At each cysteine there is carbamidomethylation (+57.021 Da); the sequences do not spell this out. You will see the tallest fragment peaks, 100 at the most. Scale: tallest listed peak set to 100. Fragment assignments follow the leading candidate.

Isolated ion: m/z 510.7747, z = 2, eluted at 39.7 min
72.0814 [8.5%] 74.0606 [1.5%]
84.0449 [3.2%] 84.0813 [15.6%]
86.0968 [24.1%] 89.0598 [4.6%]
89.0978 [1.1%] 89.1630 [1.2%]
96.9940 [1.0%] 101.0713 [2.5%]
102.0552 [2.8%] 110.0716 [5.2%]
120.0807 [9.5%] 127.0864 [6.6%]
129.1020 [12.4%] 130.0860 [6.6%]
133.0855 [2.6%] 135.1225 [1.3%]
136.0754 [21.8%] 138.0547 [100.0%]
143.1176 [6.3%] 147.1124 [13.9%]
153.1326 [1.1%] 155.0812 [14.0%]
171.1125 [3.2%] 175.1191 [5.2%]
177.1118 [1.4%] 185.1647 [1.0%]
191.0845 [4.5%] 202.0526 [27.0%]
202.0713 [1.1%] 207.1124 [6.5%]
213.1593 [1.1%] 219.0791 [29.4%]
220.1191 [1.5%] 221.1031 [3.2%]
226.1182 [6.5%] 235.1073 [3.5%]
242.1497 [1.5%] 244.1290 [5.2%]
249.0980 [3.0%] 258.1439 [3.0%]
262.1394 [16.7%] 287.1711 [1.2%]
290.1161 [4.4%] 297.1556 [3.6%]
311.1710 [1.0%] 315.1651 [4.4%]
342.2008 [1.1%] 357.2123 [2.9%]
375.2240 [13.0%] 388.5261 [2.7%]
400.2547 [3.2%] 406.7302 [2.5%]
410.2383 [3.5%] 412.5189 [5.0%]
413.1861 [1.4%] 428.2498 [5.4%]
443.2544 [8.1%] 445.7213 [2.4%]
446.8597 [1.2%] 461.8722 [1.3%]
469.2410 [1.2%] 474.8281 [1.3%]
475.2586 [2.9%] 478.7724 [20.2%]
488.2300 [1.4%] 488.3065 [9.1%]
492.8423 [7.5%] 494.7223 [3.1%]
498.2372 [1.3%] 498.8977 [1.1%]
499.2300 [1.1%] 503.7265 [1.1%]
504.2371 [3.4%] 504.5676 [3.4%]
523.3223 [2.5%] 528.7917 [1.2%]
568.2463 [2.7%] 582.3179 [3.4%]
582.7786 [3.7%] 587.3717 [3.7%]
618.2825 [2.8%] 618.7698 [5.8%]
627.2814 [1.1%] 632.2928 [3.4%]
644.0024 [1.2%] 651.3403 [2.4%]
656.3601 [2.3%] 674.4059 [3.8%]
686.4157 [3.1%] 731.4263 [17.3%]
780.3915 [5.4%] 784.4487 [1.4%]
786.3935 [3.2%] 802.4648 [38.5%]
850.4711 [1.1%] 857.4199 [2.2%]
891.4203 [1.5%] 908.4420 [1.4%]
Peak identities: 147.1124 = y1+, 262.1394 = y2+, 375.2240 = y3+, 488.3065 = y4+, 587.3717 = y5+, 674.4059 = y6+, 731.4263 = y7+, 802.4648 = y8+, 475.2586 = y9++, 219.0791 = b2+, 290.1161 = b3+, 129.1020 = y1-H2O+, 130.0860 = y1-NH3+, 244.1290 = y2-H2O+, 357.2123 = y3-H2O+, 784.4487 = y8-H2O+, 443.2544 = y9-CH4SO++, 155.0812 = b2-CH4SO+, 226.1182 = b3-CH4SO+, 469.2410 = b6-CH4SO+, 191.0845 = a2+, 478.7724 = p-CH4SO++, 315.1651 = AGSV internal, 342.2008 = LLD internal, 72.0814 = imm. V, 84.0813 = imm. K-NH3, 86.0968 = imm. L/I
Shortlist:
- AM[Oxidation]AGSVLLDK (prob. 0.99)
Molecular formula: C43H77N11O15S
Mass error: +2.7 ppm
Share of listed intensity explained: 46%
Bonds covered: 9 of 9
Source protein: Cytoplasmic FMR1-interacting protein 2 (Cyfip2, Q5SQX6)
Stretches of unproven order: none

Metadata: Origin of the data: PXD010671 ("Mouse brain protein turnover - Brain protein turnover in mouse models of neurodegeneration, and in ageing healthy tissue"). Organism(s): Mus musculus. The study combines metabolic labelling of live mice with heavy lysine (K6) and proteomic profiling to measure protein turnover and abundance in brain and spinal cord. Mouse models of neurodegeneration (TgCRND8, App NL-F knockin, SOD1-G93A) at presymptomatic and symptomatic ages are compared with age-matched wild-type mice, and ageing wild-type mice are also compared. Sample conditions: medium: heavy lysine (13C6-lysine) diet. Enzyme: trypsin. Acquisition: HCD on Q Exactive.